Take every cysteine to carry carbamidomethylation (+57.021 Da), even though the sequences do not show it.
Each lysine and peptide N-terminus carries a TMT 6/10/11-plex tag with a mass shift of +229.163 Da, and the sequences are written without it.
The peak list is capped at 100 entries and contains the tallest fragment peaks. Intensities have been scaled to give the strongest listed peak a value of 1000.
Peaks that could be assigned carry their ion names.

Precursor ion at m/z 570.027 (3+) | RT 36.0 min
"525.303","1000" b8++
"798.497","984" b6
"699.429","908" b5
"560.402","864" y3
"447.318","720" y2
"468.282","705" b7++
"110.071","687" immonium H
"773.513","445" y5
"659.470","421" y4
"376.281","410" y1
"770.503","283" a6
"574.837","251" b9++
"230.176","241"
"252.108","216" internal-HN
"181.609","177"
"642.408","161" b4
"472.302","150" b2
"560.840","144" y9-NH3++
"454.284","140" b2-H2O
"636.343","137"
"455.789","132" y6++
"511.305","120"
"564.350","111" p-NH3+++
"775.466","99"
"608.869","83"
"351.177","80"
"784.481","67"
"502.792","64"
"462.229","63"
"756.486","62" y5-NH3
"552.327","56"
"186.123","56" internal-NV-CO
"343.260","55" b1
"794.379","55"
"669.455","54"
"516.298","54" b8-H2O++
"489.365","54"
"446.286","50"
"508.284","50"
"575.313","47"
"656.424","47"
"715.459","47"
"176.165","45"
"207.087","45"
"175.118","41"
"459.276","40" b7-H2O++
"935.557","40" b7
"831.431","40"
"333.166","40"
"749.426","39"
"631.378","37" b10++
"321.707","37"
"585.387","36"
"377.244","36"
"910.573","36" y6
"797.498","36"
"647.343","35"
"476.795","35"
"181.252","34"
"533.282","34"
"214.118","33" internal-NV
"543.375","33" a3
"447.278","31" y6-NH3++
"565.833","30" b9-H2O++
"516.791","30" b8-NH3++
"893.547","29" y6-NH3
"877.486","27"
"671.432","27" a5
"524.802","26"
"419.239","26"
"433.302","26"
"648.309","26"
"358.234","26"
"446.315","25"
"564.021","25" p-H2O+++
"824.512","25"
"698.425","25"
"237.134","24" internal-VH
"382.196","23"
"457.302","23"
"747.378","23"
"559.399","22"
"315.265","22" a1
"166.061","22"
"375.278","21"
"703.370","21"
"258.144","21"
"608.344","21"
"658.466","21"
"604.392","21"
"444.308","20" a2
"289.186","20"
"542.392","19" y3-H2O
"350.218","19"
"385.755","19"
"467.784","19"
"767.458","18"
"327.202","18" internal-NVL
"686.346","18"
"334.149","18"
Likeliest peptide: LEVAGVHNVLAK
How sure: 0.99
Competing matches: none
Calculated mass: 1707.0449 Da
Backbone bonds with an ion: 10 of 11
Source protein: Small ribosomal subunit protein uS5 (rpsE, P0A7W3)
Position in protein: 115-126
Species: Escherichia coli
Precursor neutral mass: 1707.059 Da
Residues the ladder does not order: V3-A4

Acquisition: Species of origin: Escherichia coli. DH5-alpha E. coli grown in LB, lysed, trypsin-digested, TMT-labelled and multiplexed with varying carrier proteome and BSA; analysed on Orbitrap Fusion by data-dependent MS2 or SPS-MS3 with real-time search. Sample conditions: strain: DH5-alpha; material: cell lysate digest; medium: LB broth. The proteins were cleaved with trypsin. Spectra were acquired by HCD fragmentation; the instrument was Orbitrap Fusion.